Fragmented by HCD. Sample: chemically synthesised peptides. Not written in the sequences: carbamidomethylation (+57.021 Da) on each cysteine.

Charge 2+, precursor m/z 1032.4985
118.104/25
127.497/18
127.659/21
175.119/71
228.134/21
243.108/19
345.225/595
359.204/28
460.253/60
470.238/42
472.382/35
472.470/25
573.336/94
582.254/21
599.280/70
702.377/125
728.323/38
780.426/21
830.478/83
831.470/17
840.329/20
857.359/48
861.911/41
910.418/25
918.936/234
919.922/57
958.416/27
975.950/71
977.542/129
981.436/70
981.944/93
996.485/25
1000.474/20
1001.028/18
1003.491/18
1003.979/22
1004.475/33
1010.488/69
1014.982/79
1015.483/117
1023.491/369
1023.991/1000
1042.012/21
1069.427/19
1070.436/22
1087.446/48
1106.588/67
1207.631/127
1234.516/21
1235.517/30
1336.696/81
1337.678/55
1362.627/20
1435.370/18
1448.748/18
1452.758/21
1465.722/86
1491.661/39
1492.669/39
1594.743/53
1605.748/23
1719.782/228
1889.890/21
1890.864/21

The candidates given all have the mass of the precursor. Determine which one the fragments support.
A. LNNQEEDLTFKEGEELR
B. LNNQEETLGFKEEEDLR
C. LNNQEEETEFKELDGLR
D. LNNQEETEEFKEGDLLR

Candidate C.

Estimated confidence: 99%
Peak labels: {"175.119": "y1 +R", "345.225": "y3 +GL", "460.253": "y4 +D", "573.336": "y5 +L", "702.377": "y6 +E", "830.478": "y7 +K", "977.542": "y8 +F", "1106.588": "y9 +E", "1207.631": "y10 +T", "1336.696": "y11 +E", "1465.722": "y12 +E", "1594.743": "y13 +E", "861.911": "y14²⁺ +Q", "918.936": "y15²⁺ +N", "975.950": "y16²⁺ +N", "228.134": "b2 +LN", "470.238": "b4 +NQ", "599.280": "b5 +E", "728.323": "b6 +E", "857.359": "b7 +E", "958.416": "b8 +T", "1087.446": "b9 +E", "1234.516": "b10 +F", "1362.627": "b11 +K", "1491.661": "b12 +E", "1719.782": "b14 +LD", "1889.890": "b16 +GL", "910.418": "y15-NH3²⁺", "582.254": "b5-NH3", "840.329": "b7-NH3", "1069.427": "b9-H2O", "1070.436": "b9-NH3", "1023.491": "p-H2O²⁺", "1023.991": "p-NH3²⁺", "243.108": "internal NQ", "1235.517": "b10 13C", "1492.669": "b12 13C"}